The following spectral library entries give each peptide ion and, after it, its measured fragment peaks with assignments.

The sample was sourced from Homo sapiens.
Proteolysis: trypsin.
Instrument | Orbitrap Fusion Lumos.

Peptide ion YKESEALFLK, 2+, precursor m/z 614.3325
-----
120.080 Th, 166 "F immonium"
129.101 Th, 999 "y1-H2O+"
130.085 Th, 110 "y1-NH3+"
133.042 Th, 171
136.074 Th, 330 "Y immonium"
147.111 Th, 246 "y1+"
156.075 Th, 417
175.118 Th, 275
178.194 Th, 292
183.111 Th, 135
200.138 Th, 94
201.121 Th, 367
213.122 Th, 161
218.057 Th, 75
227.111 Th, 155
229.118 Th, 86
234.141 Th, 60
242.148 Th, 83
256.127 Th, 62
260.195 Th, 130 "y2+"
272.175 Th, 98
292.163 Th, 161 "b2+"
310.175 Th, 66
313.186 Th, 77
337.147 Th, 98
360.192 Th, 72
365.126 Th, 117
371.136 Th, 83
421.207 Th, 98 "b3+"
460.232 Th, 59 "y8-NH3++"
475.281 Th, 63
499.794 Th, 142
532.799 Th, 119 "y9++"
547.248 Th, 91
564.271 Th, 367
591.384 Th, 74 "y5+"
596.305 Th, 131
605.302 Th, 173
605.813 Th, 74 "p-NH3++"
635.306 Th, 222
646.358 Th, 80
686.405 Th, 81
687.392 Th, 79
751.365 Th, 118
770.380 Th, 107
778.376 Th, 73
782.377 Th, 116
807.451 Th, 199 "y7+"
821.406 Th, 59 "b7+"
839.396 Th, 310
848.348 Th, 66
865.420 Th, 77
918.492 Th, 64 "y8-H2O+"
928.454 Th, 135
936.491 Th, 573 "y8+"
952.395 Th, 135
969.469 Th, 64
970.465 Th, 70
985.537 Th, 61
986.511 Th, 209
999.430 Th, 310
1098.527 Th, 76
1099.491 Th, 66
1156.591 Th, 99
-----
Estimated probability: 99%

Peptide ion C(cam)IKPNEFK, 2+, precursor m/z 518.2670
-----
101.071 Th, 31
110.071 Th, 61
120.081 Th, 61 "F immonium"
129.102 Th, 196 "y1-H2O+"
130.086 Th, 41 "y1-NH3+"
133.043 Th, 23 "a1+"
136.075 Th, 32
143.118 Th, 30
147.113 Th, 117 "y1+"
159.113 Th, 69
171.113 Th, 24
173.128 Th, 27
175.119 Th, 47
187.108 Th, 31
199.180 Th, 671
227.175 Th, 229
246.127 Th, 285 "a2+"
274.123 Th, 52 "b2+"
294.181 Th, 97 "y2+"
296.197 Th, 25
299.062 Th, 31
314.207 Th, 20
315.167 Th, 38
341.146 Th, 33 "PNE internal"
363.187 Th, 73
395.683 Th, 45
401.214 Th, 71
416.207 Th, 31
452.224 Th, 30
464.219 Th, 23
466.225 Th, 32
469.247 Th, 33
488.211 Th, 26 "PNEF internal"
509.262 Th, 51 "p-H2O++"
509.758 Th, 76 "p-NH3++"
510.253 Th, 23
538.275 Th, 33
549.253 Th, 84
550.246 Th, 21
564.290 Th, 21
616.312 Th, 32 "y5-H2O+"
627.349 Th, 35
634.320 Th, 184 "y5+"
650.312 Th, 240
664.293 Th, 22
667.318 Th, 23
679.315 Th, 43
720.857 Th, 21
721.345 Th, 201
742.356 Th, 65 "b6+"
744.392 Th, 28
762.414 Th, 171 "y6+"
790.355 Th, 95
808.368 Th, 999
818.357 Th, 20
849.423 Th, 47
864.407 Th, 24
866.460 Th, 41
889.421 Th, 22 "b7+"
903.440 Th, 18
921.440 Th, 163
937.496 Th, 19
1016.510 Th, 22
1017.492 Th, 22
-----
Estimated probability: 95%

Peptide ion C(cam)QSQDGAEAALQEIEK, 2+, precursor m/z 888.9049
-----
147.112 Th, 165 "y1+"
175.118 Th, 102
178.064 Th, 263
178.216 Th, 456
240.133 Th, 164
258.110 Th, 94 "GAE internal"
272.069 Th, 186 "b2-NH3+"
289.096 Th, 468 "b2+"
336.567 Th, 85
339.130 Th, 322
362.820 Th, 88
376.129 Th, 128 "b3+"
376.187 Th, 196
381.216 Th, 108
389.244 Th, 110 "y3+"
415.128 Th, 221
418.239 Th, 182
486.202 Th, 294
508.232 Th, 125
511.285 Th, 115
514.195 Th, 358
518.282 Th, 135 "y4+"
572.302 Th, 132
626.346 Th, 123
627.269 Th, 194
646.332 Th, 187 "y5+"
759.420 Th, 200 "y6+"
768.036 Th, 99
768.888 Th, 136
830.462 Th, 160 "y7+"
879.899 Th, 127 "p-H2O++"
894.428 Th, 999
901.489 Th, 241 "y8+"
996.442 Th, 113
1022.523 Th, 342
1030.533 Th, 212 "y9+"
1151.566 Th, 220
1158.573 Th, 332
1242.542 Th, 107
1264.650 Th, 370
1273.614 Th, 190 "y12+"
1290.535 Th, 138
1291.542 Th, 249
1488.713 Th, 341 "y14+"
1647.679 Th, 131
-----
Estimated probability: 99%

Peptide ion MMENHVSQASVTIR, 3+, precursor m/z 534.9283
-----
134.877 Th, 38
136.075 Th, 86
142.068 Th, 40
147.113 Th, 76
155.082 Th, 66
160.079 Th, 50
166.060 Th, 41
169.134 Th, 66
170.061 Th, 55
175.119 Th, 225 "y1+"
176.307 Th, 47
178.195 Th, 111
187.088 Th, 210
216.113 Th, 124
220.021 Th, 43
222.267 Th, 49
235.092 Th, 129 "a2+"
244.108 Th, 137
252.133 Th, 51
265.706 Th, 49
282.111 Th, 50
346.342 Th, 60
381.151 Th, 109 "ENH internal"
389.257 Th, 89 "y3+"
409.229 Th, 62
436.744 Th, 68
437.242 Th, 71
480.220 Th, 78 "ENHV internal"
484.198 Th, 66
485.266 Th, 999
488.316 Th, 75 "y4+"
512.191 Th, 73 "MENH internal"
526.299 Th, 64
541.276 Th, 51
575.352 Th, 311 "y5+"
595.265 Th, 89
646.382 Th, 140 "y6+"
652.390 Th, 130
662.341 Th, 74 "y12-NH3++"
671.342 Th, 57
695.281 Th, 67
699.415 Th, 138
700.413 Th, 293
727.360 Th, 74 "y13-H2O++"
736.370 Th, 156 "y13++"
755.297 Th, 182
769.437 Th, 63
774.434 Th, 95 "y7+"
826.335 Th, 397
861.477 Th, 388 "y8+"
872.471 Th, 226
891.823 Th, 58
960.552 Th, 100 "y9+"
969.519 Th, 75
971.335 Th, 60
-----
Estimated probability: 99%

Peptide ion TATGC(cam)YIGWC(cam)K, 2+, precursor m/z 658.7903
-----
120.080 Th, 52
129.102 Th, 120 "y1-H2O+"
130.086 Th, 61 "y1-NH3+"
133.042 Th, 204 "C(cam) immonium"
136.075 Th, 139 "Y immonium"
145.097 Th, 931 "a2+"
147.112 Th, 201 "y1+"
159.076 Th, 58 "TG internal"
159.091 Th, 96 "W immonium"
173.092 Th, 551 "b2+"
175.119 Th, 134
178.219 Th, 138
185.164 Th, 144
199.108 Th, 50
200.102 Th, 49
201.123 Th, 60
212.103 Th, 49
213.159 Th, 87
218.060 Th, 56 "GC(cam) internal"
228.135 Th, 61
242.149 Th, 49
244.108 Th, 50 "GW internal"
274.139 Th, 77 "b3+"
289.133 Th, 49 "y2-H2O+"
290.116 Th, 64 "y2-NH3+"
301.097 Th, 68 "TGC(cam)-H2O internal"
307.143 Th, 626 "y2+"
313.150 Th, 67 "b4-H2O+"
319.106 Th, 106 "TGC(cam) internal"
324.101 Th, 64 "C(cam)Y internal"
341.219 Th, 66
361.246 Th, 66
381.123 Th, 69 "GC(cam)Y internal"
381.213 Th, 105
391.160 Th, 70
399.223 Th, 138
404.141 Th, 66 "GWC(cam) internal"
426.235 Th, 61
435.220 Th, 117
460.316 Th, 67
482.176 Th, 66
493.224 Th, 186 "y3+"
493.717 Th, 54 "y7++"
494.220 Th, 91
494.297 Th, 80
499.287 Th, 59
543.299 Th, 109
545.244 Th, 52
550.244 Th, 999 "y4+"
567.272 Th, 51
599.274 Th, 67
605.324 Th, 172
649.797 Th, 61
650.288 Th, 50
663.327 Th, 419 "y5+"
704.392 Th, 145
803.461 Th, 103
826.391 Th, 476 "y6+"
904.505 Th, 182
975.543 Th, 202
986.420 Th, 225 "y7+"
1043.440 Th, 548 "y8+"
1103.606 Th, 73
1144.488 Th, 622 "y9+"
-----
Estimated probability: 99%